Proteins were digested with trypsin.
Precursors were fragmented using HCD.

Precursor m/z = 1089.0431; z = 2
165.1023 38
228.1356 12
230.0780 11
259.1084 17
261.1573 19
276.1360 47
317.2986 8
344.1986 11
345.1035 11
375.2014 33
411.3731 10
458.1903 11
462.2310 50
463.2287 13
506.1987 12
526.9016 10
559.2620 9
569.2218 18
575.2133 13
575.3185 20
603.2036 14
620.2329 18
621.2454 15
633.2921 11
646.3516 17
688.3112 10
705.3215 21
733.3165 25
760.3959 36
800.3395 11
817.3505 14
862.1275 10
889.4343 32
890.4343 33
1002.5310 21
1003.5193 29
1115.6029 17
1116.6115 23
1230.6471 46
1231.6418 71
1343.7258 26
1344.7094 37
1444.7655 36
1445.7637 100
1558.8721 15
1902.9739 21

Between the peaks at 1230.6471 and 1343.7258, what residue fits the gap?
Taking the difference yields 113.0787, in agreement with leucine or isoleucine (L/I), residue mass 113.0841.

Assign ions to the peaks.
228.1356: internal NI
230.0780: internal DN
259.1084: b(2)-NH3
261.1573: y(2)
276.1360: b(2)
345.1035: internal DDN
375.2014: y(3)
458.1903: internal DDNI
462.2310: y(4)
575.3185: y(5)
603.2036: b(5)-NH3
620.2329: b(5)
646.3516: y(6)
705.3215: a(6)
733.3165: b(6)
760.3959: y(7)
817.3505: b(7)-NH3
889.4343: y(8)
890.4343: y(8) M+1
1002.5310: y(9)
1115.6029: y(10)
1230.6471: y(11)
1343.7258: y(12)
1444.7655: y(13)

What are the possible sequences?
FQDDNITIDIIENALSNNK, firm

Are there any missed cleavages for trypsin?
None present.

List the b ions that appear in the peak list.
b2, b5 and b6.

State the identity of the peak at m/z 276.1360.
At m/z 276.1360: b(2), corresponding to the first 2 residues (FQ), charge 1+.

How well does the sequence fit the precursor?
Theoretical m/z 1089.0397; mass error +3.1 ppm.